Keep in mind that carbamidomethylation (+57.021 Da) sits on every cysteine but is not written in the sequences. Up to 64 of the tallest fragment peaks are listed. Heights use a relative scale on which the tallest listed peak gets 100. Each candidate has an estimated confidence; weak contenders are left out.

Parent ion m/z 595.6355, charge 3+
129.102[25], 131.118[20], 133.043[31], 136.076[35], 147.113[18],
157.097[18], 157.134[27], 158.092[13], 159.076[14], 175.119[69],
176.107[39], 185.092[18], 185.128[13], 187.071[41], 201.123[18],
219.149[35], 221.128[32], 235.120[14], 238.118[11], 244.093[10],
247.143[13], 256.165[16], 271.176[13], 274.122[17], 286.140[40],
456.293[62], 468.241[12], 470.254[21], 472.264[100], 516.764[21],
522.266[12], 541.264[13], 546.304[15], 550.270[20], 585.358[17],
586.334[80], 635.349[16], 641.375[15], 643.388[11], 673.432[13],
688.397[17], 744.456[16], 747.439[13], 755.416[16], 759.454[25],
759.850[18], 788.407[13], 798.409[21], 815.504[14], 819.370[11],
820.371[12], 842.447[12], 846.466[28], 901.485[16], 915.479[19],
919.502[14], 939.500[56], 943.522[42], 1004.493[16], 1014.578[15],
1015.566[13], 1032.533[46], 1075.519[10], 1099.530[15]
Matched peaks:
175.12 → y1
456.29 → y4
939.50 → y9
187.07 → b2
286.14 → b3
133.04 → immonium C(cam)
470.25 → y9++
550.27 → y10++
755.42 → y7
641.38 → y6
1099.53 → y10
159.08 → a2
158.09 → y1-NH3
541.26 → y10-H2O++
842.45 → y8
468.24 → b5-H2O
Possible peptides:
1. GEVVTSICPSNGQPIAR - 0.99
Modifications: only the fixed ones
Molecular formula: C74H125N23O26S
Error: -2.2 ppm
Explained intensity: 30%
Taxon: Nematostella vectensis

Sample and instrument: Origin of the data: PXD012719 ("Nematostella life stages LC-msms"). Source species: Nematostella vectensis. Digest: trypsin. Measured on Q Exactive (HCD).